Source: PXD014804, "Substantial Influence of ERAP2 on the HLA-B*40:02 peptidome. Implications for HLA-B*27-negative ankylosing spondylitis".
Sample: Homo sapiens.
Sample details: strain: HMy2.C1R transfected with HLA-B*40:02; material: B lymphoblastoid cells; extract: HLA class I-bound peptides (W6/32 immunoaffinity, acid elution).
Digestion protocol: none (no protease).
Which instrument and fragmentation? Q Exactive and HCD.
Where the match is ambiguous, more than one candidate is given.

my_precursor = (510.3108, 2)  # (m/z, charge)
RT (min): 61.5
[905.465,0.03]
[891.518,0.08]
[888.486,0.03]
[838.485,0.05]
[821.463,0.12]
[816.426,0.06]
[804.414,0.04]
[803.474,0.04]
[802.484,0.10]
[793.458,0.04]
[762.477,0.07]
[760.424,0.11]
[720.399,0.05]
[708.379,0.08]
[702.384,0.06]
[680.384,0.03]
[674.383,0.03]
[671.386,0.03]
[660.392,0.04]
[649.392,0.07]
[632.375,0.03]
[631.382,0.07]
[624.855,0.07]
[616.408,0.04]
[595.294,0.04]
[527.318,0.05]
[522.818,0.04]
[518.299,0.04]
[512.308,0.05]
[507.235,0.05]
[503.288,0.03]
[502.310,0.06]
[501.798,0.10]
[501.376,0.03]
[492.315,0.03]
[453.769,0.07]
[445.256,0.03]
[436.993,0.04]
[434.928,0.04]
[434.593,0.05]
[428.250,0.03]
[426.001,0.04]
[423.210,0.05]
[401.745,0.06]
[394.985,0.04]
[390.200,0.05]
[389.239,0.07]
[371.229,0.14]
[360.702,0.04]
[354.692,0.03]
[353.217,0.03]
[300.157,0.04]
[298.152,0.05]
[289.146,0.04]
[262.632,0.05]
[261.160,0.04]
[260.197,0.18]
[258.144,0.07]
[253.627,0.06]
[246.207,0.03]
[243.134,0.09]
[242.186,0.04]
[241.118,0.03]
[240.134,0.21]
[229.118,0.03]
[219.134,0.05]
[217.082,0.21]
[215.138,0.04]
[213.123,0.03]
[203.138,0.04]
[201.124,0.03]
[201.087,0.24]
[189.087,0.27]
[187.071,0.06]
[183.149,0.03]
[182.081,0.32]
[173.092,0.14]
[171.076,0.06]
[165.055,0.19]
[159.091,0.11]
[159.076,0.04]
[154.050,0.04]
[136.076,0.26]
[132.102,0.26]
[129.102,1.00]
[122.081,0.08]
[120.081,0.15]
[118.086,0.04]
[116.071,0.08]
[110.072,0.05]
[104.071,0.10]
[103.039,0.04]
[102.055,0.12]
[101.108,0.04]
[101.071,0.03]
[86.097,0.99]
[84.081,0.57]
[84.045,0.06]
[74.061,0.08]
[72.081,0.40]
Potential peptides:
#1 KEIFIEKL (prob. 0.99)
Calculated monoisotopic mass: 1018.6063 Da | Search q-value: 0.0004 | Protein match: Thyroid receptor-interacting protein 11 (TRIP11, Q15643) | Neutral mass: 1018.607 Da
Fragment annotation:
86.097	L/I immonium
84.081	K-NH3 immonium
132.102	y1
240.134	b2-H2O
260.197	y2
120.081	F immonium
371.229	b3
102.055	E immonium
760.424	b6
501.798	p-NH3++
891.518	y7
762.477	y6
631.382	b5
258.144	b2
389.239	y3
649.392	y5
84.045	E-H2O immonium
390.200	int. EIF
101.108	a1
518.299	b4
242.186	y2-H2O
241.118	b2-NH3
503.288	int. EIFI
353.217	b3-H2O